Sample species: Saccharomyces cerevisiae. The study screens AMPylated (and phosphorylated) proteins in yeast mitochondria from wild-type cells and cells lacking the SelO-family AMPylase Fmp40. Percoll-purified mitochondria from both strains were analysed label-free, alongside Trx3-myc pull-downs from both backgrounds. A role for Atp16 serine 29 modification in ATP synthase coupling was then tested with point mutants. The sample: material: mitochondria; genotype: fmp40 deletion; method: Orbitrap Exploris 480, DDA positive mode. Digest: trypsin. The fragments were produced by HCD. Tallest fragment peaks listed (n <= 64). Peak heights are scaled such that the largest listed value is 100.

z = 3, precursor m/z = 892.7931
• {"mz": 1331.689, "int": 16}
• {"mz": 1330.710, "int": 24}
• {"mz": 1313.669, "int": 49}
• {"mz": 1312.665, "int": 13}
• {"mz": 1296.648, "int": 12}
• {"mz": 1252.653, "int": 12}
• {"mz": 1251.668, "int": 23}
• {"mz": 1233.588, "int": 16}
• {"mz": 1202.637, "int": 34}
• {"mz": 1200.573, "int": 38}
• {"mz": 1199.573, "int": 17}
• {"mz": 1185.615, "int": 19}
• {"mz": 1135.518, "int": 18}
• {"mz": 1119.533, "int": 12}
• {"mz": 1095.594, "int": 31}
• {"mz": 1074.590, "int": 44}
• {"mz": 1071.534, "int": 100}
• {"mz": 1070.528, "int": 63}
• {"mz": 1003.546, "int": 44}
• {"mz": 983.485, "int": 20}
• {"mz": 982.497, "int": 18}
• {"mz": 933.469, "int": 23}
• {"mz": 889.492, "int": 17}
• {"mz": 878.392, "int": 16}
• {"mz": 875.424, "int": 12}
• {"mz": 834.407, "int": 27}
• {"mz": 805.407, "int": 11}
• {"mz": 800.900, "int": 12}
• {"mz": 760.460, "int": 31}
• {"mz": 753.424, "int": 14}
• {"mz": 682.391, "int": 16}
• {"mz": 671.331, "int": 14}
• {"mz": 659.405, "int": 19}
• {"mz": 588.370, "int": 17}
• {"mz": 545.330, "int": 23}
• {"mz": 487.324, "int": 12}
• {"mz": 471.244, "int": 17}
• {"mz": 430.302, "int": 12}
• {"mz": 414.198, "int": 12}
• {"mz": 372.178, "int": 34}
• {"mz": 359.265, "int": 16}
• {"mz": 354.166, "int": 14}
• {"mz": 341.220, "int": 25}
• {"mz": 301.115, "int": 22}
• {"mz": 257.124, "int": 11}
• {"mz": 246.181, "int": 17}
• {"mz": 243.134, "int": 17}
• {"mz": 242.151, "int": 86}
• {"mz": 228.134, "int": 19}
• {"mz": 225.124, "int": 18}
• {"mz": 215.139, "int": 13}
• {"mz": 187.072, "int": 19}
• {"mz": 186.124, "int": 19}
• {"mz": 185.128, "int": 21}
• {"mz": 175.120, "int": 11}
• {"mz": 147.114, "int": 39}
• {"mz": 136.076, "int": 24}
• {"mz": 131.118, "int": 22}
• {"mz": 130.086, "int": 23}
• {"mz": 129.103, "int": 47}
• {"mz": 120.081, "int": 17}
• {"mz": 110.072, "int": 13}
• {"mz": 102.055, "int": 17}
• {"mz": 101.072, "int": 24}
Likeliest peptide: LQVQSDYVGENIQQANETATQIVK [99%]
Theoretical neutral mass: 2675.3402 Da | Precursor mass error: +6.4 ppm | Matched intensity: 55% | Cleavages seen: 19 of 23 | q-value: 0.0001 | Protein match: Mitochondrial aspartate-glutamate transporter AGC1 (AGC1, Q12482) | Position in protein: 652-675 | Organism: Saccharomyces cerevisiae | Measured neutral mass: 2675.357 Da | Residues whose order the peaks leave open: L1-Q2, Q4-D6, G9-E10
What each peak is: 101.072 (Imm-Q), 102.055 (Imm-E), 129.103 (y1-H2O), 130.086 (y1-NH3), 136.076 (Imm-Y), 147.114 (y1), 187.072 (int GE), 225.124 (b2-NH3), 228.134 (int QV), 242.151 (b2), 246.181 (y2), 257.124 (int QQ), 301.115 (int GEN), 341.220 (b3), 359.265 (y3), 414.198 (int GENI), 487.324 (y4), 588.370 (y5), 659.405 (y6), 671.331 (b6), 760.460 (y7), 834.407 (b7), 889.492 (y8), 933.469 (b8), 1003.546 (y9), 1074.590 (y10), 1119.533 (b10), 1185.615 (y11-NH3), 1202.637 (y11), 1233.588 (b11), 1312.665 (y12-H2O), 1313.669 (y12-NH3), 1330.710 (y12)
Another precursor seems to contribute: EIEVLEPSVYAQSYR [z=2] - 175.120 (y1), 243.134 (b2), 372.178 (b3), 471.244 (b4), 1070.528 (y9), 1199.573 (y10)